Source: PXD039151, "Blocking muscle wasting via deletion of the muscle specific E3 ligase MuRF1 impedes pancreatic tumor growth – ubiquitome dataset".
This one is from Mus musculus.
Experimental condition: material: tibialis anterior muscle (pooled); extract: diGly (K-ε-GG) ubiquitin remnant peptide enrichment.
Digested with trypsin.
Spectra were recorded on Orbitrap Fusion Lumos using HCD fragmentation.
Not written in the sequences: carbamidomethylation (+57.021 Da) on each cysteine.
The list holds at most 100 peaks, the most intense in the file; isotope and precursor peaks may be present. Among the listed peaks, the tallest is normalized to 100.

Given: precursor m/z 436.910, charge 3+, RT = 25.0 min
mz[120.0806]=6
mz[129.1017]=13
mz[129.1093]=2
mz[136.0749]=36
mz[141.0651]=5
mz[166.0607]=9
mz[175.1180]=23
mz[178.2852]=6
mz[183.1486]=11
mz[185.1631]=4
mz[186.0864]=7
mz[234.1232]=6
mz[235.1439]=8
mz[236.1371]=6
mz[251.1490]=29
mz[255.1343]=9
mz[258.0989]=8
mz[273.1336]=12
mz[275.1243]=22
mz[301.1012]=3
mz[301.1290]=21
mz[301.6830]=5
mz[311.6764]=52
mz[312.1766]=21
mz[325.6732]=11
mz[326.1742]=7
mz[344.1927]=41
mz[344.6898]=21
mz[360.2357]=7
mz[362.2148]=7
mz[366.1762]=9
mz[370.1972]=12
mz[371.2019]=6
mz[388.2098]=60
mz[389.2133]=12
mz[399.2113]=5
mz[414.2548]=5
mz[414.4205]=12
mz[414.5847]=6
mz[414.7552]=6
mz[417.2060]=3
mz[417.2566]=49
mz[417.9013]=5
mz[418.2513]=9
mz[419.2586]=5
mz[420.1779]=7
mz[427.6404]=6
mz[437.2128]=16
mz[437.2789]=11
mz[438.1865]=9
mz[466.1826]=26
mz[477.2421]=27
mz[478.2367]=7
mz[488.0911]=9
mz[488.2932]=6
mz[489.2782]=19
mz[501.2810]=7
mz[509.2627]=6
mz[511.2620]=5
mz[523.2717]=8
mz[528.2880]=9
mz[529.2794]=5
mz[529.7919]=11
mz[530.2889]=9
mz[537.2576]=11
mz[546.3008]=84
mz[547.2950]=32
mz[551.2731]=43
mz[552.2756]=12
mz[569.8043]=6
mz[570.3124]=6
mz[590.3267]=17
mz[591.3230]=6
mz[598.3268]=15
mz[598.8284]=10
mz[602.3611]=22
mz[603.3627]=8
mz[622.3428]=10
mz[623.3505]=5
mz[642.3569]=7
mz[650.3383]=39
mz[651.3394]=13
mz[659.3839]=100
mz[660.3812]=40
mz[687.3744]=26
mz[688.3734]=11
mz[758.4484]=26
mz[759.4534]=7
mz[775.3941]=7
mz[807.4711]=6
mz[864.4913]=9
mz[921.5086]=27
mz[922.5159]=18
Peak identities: 175.1180 -> y1 | 417.2566 -> y2 | 546.3008 -> y3 | 659.3839 -> y4 | 758.4484 -> y5 | 921.5086 -> y6 | 529.7919 -> y7(2+) | 598.3268 -> y8(2+) | 251.1490 -> b2 | 388.2098 -> b3 | 551.2731 -> b4 | 650.3383 -> b5 | 325.6732 -> b5(2+) | 528.2880 -> y3-18 | 529.2794 -> y3-17 | 642.3569 -> y4-17 | 370.1972 -> b3-18 | 622.3428 -> a5 | 273.1336 -> int. HY-28 | 275.1243 -> int. HH | 301.1290 -> int. HY | 438.1865 -> int. HHY | 537.2576 -> int. HHYV | 136.0749 -> Imm-Y | 326.1742 -> b5(2+) M+1 | 371.2019 -> b3-18 M+1 | 389.2133 -> b3 M+1 | 530.2889 -> y7(2+) M+1 | 552.2756 -> b4 M+1 | 598.8284 -> y8(2+) M+1 | 623.3505 -> a5 M+1 | 651.3394 -> b5 M+1 | 660.3812 -> y4 M+1 | 759.4534 -> y5 M+1 | 922.5159 -> y6 M+1
Candidates:
  IHHYVIEK[GG]R | 0.99
Modified residues: a diglycine remnant of ubiquitin on K8
Elemental formula: C59H93N19O15
Explained intensity: 56%
Cleavages seen: 8 of 8
Order not shown by the fragments: none